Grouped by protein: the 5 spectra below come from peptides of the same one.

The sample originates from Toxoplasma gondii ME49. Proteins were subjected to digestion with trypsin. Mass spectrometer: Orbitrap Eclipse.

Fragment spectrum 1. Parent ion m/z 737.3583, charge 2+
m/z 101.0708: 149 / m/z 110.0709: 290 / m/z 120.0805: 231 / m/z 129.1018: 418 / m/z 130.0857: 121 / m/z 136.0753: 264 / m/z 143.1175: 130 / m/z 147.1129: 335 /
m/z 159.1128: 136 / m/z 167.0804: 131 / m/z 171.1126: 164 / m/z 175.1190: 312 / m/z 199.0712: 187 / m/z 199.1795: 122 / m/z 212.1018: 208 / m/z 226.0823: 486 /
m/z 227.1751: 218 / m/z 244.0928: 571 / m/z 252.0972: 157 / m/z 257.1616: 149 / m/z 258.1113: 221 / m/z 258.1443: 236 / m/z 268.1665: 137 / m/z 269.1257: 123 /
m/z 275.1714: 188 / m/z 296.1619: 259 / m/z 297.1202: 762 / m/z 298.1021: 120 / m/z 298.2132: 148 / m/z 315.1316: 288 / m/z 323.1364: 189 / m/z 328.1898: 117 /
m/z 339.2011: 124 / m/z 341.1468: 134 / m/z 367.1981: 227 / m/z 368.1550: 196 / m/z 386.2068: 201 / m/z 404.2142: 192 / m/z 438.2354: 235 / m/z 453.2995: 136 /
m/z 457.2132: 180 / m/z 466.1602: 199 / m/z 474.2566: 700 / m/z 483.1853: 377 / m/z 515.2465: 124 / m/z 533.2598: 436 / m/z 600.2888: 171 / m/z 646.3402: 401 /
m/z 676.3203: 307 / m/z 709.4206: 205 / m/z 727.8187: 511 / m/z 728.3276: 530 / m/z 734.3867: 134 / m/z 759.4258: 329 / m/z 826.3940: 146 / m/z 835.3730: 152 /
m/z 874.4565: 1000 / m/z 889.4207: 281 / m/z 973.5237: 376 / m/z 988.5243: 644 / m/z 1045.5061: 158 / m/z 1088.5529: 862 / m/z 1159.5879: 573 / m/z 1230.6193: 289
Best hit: ENAADVDLLEEQK (99%)
Fragment assignments:
m/z 101.0708: 149 "immonium Q" / m/z 110.0709: 290 "unassigned" / m/z 120.0805: 231 "unassigned" / m/z 129.1018: 418 "y(1)-H2O" / m/z 130.0857: 121 "y(1)-NH3" / m/z 136.0753: 264 "unassigned" / m/z 143.1175: 130 "unassigned" / m/z 147.1129: 335 "y(1)" /
m/z 159.1128: 136 "unassigned" / m/z 167.0804: 131 "unassigned" / m/z 171.1126: 164 "unassigned" / m/z 175.1190: 312 "unassigned" / m/z 199.0712: 187 "unassigned" / m/z 199.1795: 122 "int(LL-CO)" / m/z 212.1018: 208 "unassigned" / m/z 226.0823: 486 "b(2)-H2O" /
m/z 227.1751: 218 "int(LL)" / m/z 244.0928: 571 "b(2)" / m/z 252.0972: 157 "unassigned" / m/z 257.1616: 149 "y(2)-H2O" / m/z 258.1113: 221 "int(EQ)" / m/z 258.1443: 236 "y(2)-NH3" / m/z 268.1665: 137 "unassigned" / m/z 269.1257: 123 "unassigned" /
m/z 275.1714: 188 "y(2)" / m/z 296.1619: 259 "unassigned" / m/z 297.1202: 762 "b(3)-H2O" / m/z 298.1021: 120 "b(3)-NH3" / m/z 298.2132: 148 "unassigned" / m/z 315.1316: 288 "b(3)" / m/z 323.1364: 189 "unassigned" / m/z 328.1898: 117 "int(VDL)" /
m/z 339.2011: 124 "unassigned" / m/z 341.1468: 134 "unassigned" / m/z 367.1981: 227 "unassigned" / m/z 368.1550: 196 "b(4)-H2O" / m/z 386.2068: 201 "y(3)-H2O" / m/z 404.2142: 192 "y(3)" / m/z 438.2354: 235 "unassigned" / m/z 453.2995: 136 "unassigned" /
m/z 457.2132: 180 "unassigned" / m/z 466.1602: 199 "unassigned" / m/z 474.2566: 700 "unassigned" / m/z 483.1853: 377 "b(5)-H2O" / m/z 515.2465: 124 "y(4)-H2O" / m/z 533.2598: 436 "y(4)" / m/z 600.2888: 171 "unassigned" / m/z 646.3402: 401 "y(5)" /
m/z 676.3203: 307 "unassigned" / m/z 709.4206: 205 "unassigned" / m/z 727.8187: 511 "unassigned" / m/z 728.3276: 530 "unassigned" / m/z 734.3867: 134 "unassigned" / m/z 759.4258: 329 "y(6)" / m/z 826.3940: 146 "unassigned" / m/z 835.3730: 152 "unassigned" /
m/z 874.4565: 1000 "y(7)" / m/z 889.4207: 281 "unassigned" / m/z 973.5237: 376 "y(8)" / m/z 988.5243: 644 "unassigned" / m/z 1045.5061: 158 "unassigned" / m/z 1088.5529: 862 "y(9)" / m/z 1159.5879: 573 "y(10)" / m/z 1230.6193: 289 "y(11)"

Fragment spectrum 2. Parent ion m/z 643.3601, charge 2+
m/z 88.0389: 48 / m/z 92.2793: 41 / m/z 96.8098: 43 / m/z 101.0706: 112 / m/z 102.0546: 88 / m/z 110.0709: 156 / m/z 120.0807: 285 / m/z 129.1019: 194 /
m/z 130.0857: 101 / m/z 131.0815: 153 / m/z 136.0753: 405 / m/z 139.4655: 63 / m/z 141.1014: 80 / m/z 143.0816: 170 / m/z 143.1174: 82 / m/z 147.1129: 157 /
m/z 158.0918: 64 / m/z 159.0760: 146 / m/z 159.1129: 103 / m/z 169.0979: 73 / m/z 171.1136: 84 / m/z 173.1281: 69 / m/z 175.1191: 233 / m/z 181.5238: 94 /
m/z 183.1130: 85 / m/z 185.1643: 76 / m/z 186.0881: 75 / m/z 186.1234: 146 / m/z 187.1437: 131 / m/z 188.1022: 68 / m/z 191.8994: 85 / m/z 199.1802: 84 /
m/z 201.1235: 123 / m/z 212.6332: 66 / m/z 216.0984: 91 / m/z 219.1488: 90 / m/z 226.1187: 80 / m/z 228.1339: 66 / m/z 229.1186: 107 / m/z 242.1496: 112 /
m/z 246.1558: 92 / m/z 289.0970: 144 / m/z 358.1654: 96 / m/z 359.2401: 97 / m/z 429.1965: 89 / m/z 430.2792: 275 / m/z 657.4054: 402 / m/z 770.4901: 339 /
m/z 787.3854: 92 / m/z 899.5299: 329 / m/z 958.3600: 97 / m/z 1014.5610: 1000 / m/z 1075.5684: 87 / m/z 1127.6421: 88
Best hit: SAIDELNIALAR (99%)
Fragment assignments:
m/z 88.0389: 48 "immonium D" / m/z 92.2793: 41 "unassigned" / m/z 96.8098: 43 "unassigned" / m/z 101.0706: 112 "unassigned" / m/z 102.0546: 88 "immonium E" / m/z 110.0709: 156 "unassigned" / m/z 120.0807: 285 "unassigned" / m/z 129.1019: 194 "unassigned" /
m/z 130.0857: 101 "unassigned" / m/z 131.0815: 153 "a(2)" / m/z 136.0753: 405 "unassigned" / m/z 139.4655: 63 "unassigned" / m/z 141.1014: 80 "unassigned" / m/z 143.0816: 170 "unassigned" / m/z 143.1174: 82 "unassigned" / m/z 147.1129: 157 "unassigned" /
m/z 158.0918: 64 "y(1)-NH3" / m/z 159.0760: 146 "b(2)" / m/z 159.1129: 103 "unassigned" / m/z 169.0979: 73 "unassigned" / m/z 171.1136: 84 "unassigned" / m/z 173.1281: 69 "unassigned" / m/z 175.1191: 233 "y(1)" / m/z 181.5238: 94 "unassigned" /
m/z 183.1130: 85 "unassigned" / m/z 185.1643: 76 "unassigned" / m/z 186.0881: 75 "unassigned" / m/z 186.1234: 146 "unassigned" / m/z 187.1437: 131 "unassigned" / m/z 188.1022: 68 "unassigned" / m/z 191.8994: 85 "unassigned" / m/z 199.1802: 84 "unassigned" /
m/z 201.1235: 123 "int(ID-CO)" / m/z 212.6332: 66 "unassigned" / m/z 216.0984: 91 "unassigned" / m/z 219.1488: 90 "unassigned" / m/z 226.1187: 80 "unassigned" / m/z 228.1339: 66 "int(LN)" / m/z 229.1186: 107 "int(ID)" / m/z 242.1496: 112 "unassigned" /
m/z 246.1558: 92 "y(2)" / m/z 289.0970: 144 "unassigned" / m/z 358.1654: 96 "unassigned" / m/z 359.2401: 97 "y(3)" / m/z 429.1965: 89 "int(AIDE)" / m/z 430.2792: 275 "y(4)" / m/z 657.4054: 402 "y(6)" / m/z 770.4901: 339 "y(7)" /
m/z 787.3854: 92 "unassigned" / m/z 899.5299: 329 "y(8)" / m/z 958.3600: 97 "unassigned" / m/z 1014.5610: 1000 "y(9)" / m/z 1075.5684: 87 "unassigned" / m/z 1127.6421: 88 "y(10)"

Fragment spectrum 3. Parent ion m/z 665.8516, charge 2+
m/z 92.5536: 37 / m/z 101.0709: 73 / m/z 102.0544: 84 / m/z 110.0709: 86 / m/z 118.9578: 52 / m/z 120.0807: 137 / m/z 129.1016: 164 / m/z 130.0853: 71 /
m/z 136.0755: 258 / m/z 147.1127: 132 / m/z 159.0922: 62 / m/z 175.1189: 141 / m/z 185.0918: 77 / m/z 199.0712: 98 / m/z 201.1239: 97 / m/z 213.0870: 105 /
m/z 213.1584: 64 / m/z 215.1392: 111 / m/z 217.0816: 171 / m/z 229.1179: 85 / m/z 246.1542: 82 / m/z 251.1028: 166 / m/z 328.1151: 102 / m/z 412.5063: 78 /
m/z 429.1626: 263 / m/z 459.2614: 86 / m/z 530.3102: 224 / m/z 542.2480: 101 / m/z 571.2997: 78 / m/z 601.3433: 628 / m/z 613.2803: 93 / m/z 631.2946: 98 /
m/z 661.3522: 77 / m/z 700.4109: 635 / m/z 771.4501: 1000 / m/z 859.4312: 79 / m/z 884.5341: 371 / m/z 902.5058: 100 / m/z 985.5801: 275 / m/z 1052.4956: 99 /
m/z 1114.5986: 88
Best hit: DTETLAVAAAAAAR (99%)
Fragment assignments:
m/z 92.5536: 37 "unassigned" / m/z 101.0709: 73 "unassigned" / m/z 102.0544: 84 "immonium E" / m/z 110.0709: 86 "unassigned" / m/z 118.9578: 52 "unassigned" / m/z 120.0807: 137 "unassigned" / m/z 129.1016: 164 "unassigned" / m/z 130.0853: 71 "unassigned" /
m/z 136.0755: 258 "unassigned" / m/z 147.1127: 132 "unassigned" / m/z 159.0922: 62 "unassigned" / m/z 175.1189: 141 "y(1)" / m/z 185.0918: 77 "unassigned" / m/z 199.0712: 98 "b(2)-H2O" / m/z 201.1239: 97 "unassigned" / m/z 213.0870: 105 "unassigned" /
m/z 213.1584: 64 "unassigned" / m/z 215.1392: 111 "int(TL)" / m/z 217.0816: 171 "b(2)" / m/z 229.1179: 85 "unassigned" / m/z 246.1542: 82 "y(2)" / m/z 251.1028: 166 "unassigned" / m/z 328.1151: 102 "b(3)-H2O" / m/z 412.5063: 78 "unassigned" /
m/z 429.1626: 263 "b(4)-H2O" / m/z 459.2614: 86 "y(5)" / m/z 530.3102: 224 "y(6)" / m/z 542.2480: 101 "b(5)-H2O" / m/z 571.2997: 78 "unassigned" / m/z 601.3433: 628 "y(7)" / m/z 613.2803: 93 "b(6)-H2O" / m/z 631.2946: 98 "b(6)" /
m/z 661.3522: 77 "unassigned" / m/z 700.4109: 635 "y(8)" / m/z 771.4501: 1000 "y(9)" / m/z 859.4312: 79 "unassigned" / m/z 884.5341: 371 "y(10)" / m/z 902.5058: 100 "unassigned" / m/z 985.5801: 275 "y(11)" / m/z 1052.4956: 99 "unassigned" /
m/z 1114.5986: 88 "unassigned"

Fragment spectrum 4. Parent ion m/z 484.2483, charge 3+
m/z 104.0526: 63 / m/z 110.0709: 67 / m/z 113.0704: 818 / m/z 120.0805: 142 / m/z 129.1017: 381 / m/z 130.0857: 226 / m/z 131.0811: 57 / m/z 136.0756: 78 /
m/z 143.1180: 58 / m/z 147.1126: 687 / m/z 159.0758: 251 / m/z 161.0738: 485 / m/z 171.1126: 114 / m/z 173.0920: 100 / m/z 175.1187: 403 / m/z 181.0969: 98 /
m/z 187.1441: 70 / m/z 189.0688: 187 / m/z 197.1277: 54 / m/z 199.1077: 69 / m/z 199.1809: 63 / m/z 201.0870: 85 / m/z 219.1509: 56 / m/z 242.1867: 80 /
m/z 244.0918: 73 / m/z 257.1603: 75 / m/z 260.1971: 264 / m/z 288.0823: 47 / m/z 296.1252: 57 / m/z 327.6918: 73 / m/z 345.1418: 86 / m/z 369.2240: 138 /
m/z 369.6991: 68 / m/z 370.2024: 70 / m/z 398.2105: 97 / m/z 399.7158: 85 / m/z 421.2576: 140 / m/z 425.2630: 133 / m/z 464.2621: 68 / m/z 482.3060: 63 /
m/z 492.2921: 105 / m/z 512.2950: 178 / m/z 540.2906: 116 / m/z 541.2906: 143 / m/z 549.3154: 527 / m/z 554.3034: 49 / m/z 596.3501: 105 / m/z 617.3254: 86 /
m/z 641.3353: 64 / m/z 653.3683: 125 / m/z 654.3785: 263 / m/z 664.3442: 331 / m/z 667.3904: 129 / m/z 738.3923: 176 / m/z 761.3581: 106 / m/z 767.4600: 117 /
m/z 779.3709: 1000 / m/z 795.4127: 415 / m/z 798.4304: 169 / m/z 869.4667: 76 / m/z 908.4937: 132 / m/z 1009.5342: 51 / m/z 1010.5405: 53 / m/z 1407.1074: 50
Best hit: TGADPTLGPESLHR (99%)
Fragment assignments:
m/z 104.0526: 63 "unassigned" / m/z 110.0709: 67 "immonium H" / m/z 113.0704: 818 "unassigned" / m/z 120.0805: 142 "unassigned" / m/z 129.1017: 381 "unassigned" / m/z 130.0857: 226 "unassigned" / m/z 131.0811: 57 "a(2)" / m/z 136.0756: 78 "unassigned" /
m/z 143.1180: 58 "unassigned" / m/z 147.1126: 687 "unassigned" / m/z 159.0758: 251 "b(2)" / m/z 161.0738: 485 "unassigned" / m/z 171.1126: 114 "unassigned" / m/z 173.0920: 100 "unassigned" / m/z 175.1187: 403 "y(1)" / m/z 181.0969: 98 "unassigned" /
m/z 187.1441: 70 "unassigned" / m/z 189.0688: 187 "unassigned" / m/z 197.1277: 54 "unassigned" / m/z 199.1077: 69 "unassigned" / m/z 199.1809: 63 "unassigned" / m/z 201.0870: 85 "unassigned" / m/z 219.1509: 56 "unassigned" / m/z 242.1867: 80 "unassigned" /
m/z 244.0918: 73 "int(GAD)" / m/z 257.1603: 75 "unassigned" / m/z 260.1971: 264 "unassigned" / m/z 288.0823: 47 "unassigned" / m/z 296.1252: 57 "unassigned" / m/z 327.6918: 73 "unassigned" / m/z 345.1418: 86 "b(4)" / m/z 369.2240: 138 "unassigned" /
m/z 369.6991: 68 "y(6)^2+" / m/z 370.2024: 70 "unassigned" / m/z 398.2105: 97 "y(7)^2+" / m/z 399.7158: 85 "unassigned" / m/z 421.2576: 140 "unassigned" / m/z 425.2630: 133 "y(3)" / m/z 464.2621: 68 "unassigned" / m/z 482.3060: 63 "unassigned" /
m/z 492.2921: 105 "unassigned" / m/z 512.2950: 178 "y(4)" / m/z 540.2906: 116 "unassigned" / m/z 541.2906: 143 "unassigned" / m/z 549.3154: 527 "unassigned" / m/z 554.3034: 49 "unassigned" / m/z 596.3501: 105 "unassigned" / m/z 617.3254: 86 "unassigned" /
m/z 641.3353: 64 "y(5)" / m/z 653.3683: 125 "unassigned" / m/z 654.3785: 263 "unassigned" / m/z 664.3442: 331 "unassigned" / m/z 667.3904: 129 "unassigned" / m/z 738.3923: 176 "y(6)" / m/z 761.3581: 106 "unassigned" / m/z 767.4600: 117 "unassigned" /
m/z 779.3709: 1000 "unassigned" / m/z 795.4127: 415 "y(7)" / m/z 798.4304: 169 "unassigned" / m/z 869.4667: 76 "unassigned" / m/z 908.4937: 132 "y(8)" / m/z 1009.5342: 51 "y(9)" / m/z 1010.5405: 53 "y(9) M+1" / m/z 1407.1074: 50 "unassigned"
Probable second peptide in the scan: VAMANLPPR (2+), giving b(2) 171.11, y(3) 369.22, y(4) 482.31, y(5) 596.35, y(6) 667.39, y(7) 798.43, y(8) 869.47

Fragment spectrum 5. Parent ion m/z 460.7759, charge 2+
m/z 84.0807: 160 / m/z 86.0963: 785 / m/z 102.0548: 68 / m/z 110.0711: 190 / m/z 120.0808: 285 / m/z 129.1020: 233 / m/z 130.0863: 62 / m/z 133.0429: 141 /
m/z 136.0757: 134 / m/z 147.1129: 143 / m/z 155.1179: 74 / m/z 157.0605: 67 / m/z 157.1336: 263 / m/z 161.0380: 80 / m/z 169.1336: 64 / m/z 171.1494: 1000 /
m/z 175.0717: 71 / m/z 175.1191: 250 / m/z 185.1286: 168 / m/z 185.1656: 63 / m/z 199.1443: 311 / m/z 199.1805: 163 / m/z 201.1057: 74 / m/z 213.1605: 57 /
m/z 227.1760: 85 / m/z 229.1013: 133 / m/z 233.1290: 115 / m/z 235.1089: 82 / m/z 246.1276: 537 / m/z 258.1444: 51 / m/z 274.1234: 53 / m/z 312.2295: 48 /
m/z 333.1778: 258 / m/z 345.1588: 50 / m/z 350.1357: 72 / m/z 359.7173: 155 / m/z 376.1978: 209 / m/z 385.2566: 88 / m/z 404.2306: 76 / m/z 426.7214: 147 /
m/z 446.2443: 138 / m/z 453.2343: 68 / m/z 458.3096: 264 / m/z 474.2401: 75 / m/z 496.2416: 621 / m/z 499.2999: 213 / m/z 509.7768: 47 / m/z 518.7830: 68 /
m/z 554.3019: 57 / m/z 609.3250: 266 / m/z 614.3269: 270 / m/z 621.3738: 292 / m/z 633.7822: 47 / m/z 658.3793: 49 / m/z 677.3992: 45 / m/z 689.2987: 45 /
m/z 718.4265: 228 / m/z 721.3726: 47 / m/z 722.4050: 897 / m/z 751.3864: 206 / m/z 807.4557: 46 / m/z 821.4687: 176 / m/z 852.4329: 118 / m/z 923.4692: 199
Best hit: VVLIYGEK (99%)
Fragment assignments:
m/z 84.0807: 160 "immonium K-NH3" / m/z 86.0963: 785 "immonium L/I" / m/z 102.0548: 68 "immonium E" / m/z 110.0711: 190 "unassigned" / m/z 120.0808: 285 "unassigned" / m/z 129.1020: 233 "y(1)-H2O" / m/z 130.0863: 62 "y(1)-NH3" / m/z 133.0429: 141 "unassigned" /
m/z 136.0757: 134 "immonium Y" / m/z 147.1129: 143 "y(1)" / m/z 155.1179: 74 "unassigned" / m/z 157.0605: 67 "unassigned" / m/z 157.1336: 263 "unassigned" / m/z 161.0380: 80 "unassigned" / m/z 169.1336: 64 "unassigned" / m/z 171.1494: 1000 "a(2)" /
m/z 175.0717: 71 "unassigned" / m/z 175.1191: 250 "unassigned" / m/z 185.1286: 168 "unassigned" / m/z 185.1656: 63 "int(VL-CO)" / m/z 199.1443: 311 "b(2)" / m/z 199.1805: 163 "int(LI-CO)" / m/z 201.1057: 74 "unassigned" / m/z 213.1605: 57 "int(VL)" /
m/z 227.1760: 85 "int(LI)" / m/z 229.1013: 133 "unassigned" / m/z 233.1290: 115 "unassigned" / m/z 235.1089: 82 "unassigned" / m/z 246.1276: 537 "unassigned" / m/z 258.1444: 51 "y(2)-H2O" / m/z 274.1234: 53 "unassigned" / m/z 312.2295: 48 "b(3)" /
m/z 333.1778: 258 "y(3)" / m/z 345.1588: 50 "unassigned" / m/z 350.1357: 72 "int(YGE)" / m/z 359.7173: 155 "unassigned" / m/z 376.1978: 209 "unassigned" / m/z 385.2566: 88 "unassigned" / m/z 404.2306: 76 "unassigned" / m/z 426.7214: 147 "unassigned" /
m/z 446.2443: 138 "unassigned" / m/z 453.2343: 68 "unassigned" / m/z 458.3096: 264 "unassigned" / m/z 474.2401: 75 "unassigned" / m/z 496.2416: 621 "y(4)" / m/z 499.2999: 213 "unassigned" / m/z 509.7768: 47 "unassigned" / m/z 518.7830: 68 "unassigned" /
m/z 554.3019: 57 "unassigned" / m/z 609.3250: 266 "y(5)" / m/z 614.3269: 270 "unassigned" / m/z 621.3738: 292 "unassigned" / m/z 633.7822: 47 "unassigned" / m/z 658.3793: 49 "unassigned" / m/z 677.3992: 45 "unassigned" / m/z 689.2987: 45 "unassigned" /
m/z 718.4265: 228 "unassigned" / m/z 721.3726: 47 "unassigned" / m/z 722.4050: 897 "y(6)" / m/z 751.3864: 206 "unassigned" / m/z 807.4557: 46 "unassigned" / m/z 821.4687: 176 "y(7)" / m/z 852.4329: 118 "unassigned" / m/z 923.4692: 199 "unassigned"

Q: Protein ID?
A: Histone acetyltransferase TAF1/250 (TGME49_276180, S8FAV8).